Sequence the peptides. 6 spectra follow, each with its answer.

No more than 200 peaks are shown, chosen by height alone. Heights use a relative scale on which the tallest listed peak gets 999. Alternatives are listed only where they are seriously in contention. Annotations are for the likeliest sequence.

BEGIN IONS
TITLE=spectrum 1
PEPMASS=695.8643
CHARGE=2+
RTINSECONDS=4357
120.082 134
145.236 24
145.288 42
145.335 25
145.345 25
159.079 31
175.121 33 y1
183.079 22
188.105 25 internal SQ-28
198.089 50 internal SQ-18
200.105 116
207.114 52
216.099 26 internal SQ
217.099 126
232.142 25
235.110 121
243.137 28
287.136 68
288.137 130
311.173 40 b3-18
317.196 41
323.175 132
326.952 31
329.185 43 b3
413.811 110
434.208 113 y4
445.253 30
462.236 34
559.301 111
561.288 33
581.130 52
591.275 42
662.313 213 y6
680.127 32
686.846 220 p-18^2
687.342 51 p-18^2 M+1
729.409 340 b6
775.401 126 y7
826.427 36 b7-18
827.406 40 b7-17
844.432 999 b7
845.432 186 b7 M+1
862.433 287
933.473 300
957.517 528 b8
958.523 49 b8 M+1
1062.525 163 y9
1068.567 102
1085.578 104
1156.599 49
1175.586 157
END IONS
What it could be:
* LSQRMLDISGDR, probability 99%

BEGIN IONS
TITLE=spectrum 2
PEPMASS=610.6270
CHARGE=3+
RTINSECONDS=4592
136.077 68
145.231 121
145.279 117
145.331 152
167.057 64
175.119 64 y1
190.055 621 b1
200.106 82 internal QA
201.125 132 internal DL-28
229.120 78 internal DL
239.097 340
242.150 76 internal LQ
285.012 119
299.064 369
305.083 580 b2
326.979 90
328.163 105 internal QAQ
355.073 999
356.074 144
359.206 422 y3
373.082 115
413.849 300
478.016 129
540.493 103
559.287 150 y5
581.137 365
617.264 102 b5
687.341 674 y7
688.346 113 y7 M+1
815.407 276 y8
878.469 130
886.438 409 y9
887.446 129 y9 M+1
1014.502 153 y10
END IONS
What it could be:
* [Acetyl]-M[Oxidation]DLQAAGAQAQGAAEPSR, probability 99%

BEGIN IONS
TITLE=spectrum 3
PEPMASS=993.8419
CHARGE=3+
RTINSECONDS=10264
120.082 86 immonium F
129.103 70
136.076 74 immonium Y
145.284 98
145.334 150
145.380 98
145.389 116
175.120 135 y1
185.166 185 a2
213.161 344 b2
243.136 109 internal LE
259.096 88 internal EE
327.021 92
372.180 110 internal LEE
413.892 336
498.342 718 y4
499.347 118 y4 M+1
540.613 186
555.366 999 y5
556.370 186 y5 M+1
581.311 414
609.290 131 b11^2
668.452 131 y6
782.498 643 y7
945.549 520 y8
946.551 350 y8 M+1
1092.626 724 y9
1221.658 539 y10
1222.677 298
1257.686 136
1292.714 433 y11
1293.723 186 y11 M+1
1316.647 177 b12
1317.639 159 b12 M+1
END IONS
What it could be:
* LVLDKDM[Oxidation]AEEGVLEEAEFYNIGPLIR, probability 90%

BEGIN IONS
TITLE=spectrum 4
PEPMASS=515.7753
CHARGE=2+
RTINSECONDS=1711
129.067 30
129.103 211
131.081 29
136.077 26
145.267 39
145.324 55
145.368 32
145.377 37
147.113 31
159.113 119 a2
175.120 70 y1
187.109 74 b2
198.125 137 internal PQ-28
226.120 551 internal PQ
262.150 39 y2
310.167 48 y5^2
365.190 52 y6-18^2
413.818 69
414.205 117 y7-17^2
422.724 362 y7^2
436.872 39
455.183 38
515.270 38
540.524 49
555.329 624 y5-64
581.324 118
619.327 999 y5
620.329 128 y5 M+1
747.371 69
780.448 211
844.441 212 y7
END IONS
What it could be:
* VSPQPM[Oxidation]ISR, probability 98%

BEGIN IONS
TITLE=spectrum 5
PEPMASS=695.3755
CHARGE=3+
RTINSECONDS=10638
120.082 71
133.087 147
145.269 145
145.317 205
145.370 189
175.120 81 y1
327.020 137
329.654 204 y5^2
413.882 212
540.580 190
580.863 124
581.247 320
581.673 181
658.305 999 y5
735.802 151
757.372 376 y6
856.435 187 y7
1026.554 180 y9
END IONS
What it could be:
* SSTLDIGALSLGLVVPC[Carbamidomethyl]PER, probability 90%

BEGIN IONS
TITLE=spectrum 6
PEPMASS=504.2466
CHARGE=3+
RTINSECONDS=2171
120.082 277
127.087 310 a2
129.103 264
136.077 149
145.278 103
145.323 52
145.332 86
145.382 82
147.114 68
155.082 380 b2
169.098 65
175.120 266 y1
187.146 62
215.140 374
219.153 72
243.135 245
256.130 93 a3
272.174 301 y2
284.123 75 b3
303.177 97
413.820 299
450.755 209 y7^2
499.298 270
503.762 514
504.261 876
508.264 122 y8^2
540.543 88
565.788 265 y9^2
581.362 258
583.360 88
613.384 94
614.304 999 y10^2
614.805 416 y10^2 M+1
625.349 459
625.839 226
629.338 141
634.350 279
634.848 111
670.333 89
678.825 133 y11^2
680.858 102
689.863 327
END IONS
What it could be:
* GPEPDDETELRPR, probability 99%

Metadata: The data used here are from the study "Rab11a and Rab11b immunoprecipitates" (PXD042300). Origin (species): Homo sapiens. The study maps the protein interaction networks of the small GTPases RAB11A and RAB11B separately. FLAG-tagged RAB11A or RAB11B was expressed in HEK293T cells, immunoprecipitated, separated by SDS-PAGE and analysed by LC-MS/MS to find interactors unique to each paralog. The sample: strain: HEK293T; material: cell lysate immunoprecipitate; genotype: transient overexpression of 3xFLAG-RAB11A; treatment: pull-down bait: FLAG-RAB11A; extract: anti-FLAG M2 immunoprecipitate, SDS-PAGE in-gel trypsin digest. Digest: trypsin. For these measurements the instrument was Q Exactive HF and fragmentation was done by HCD.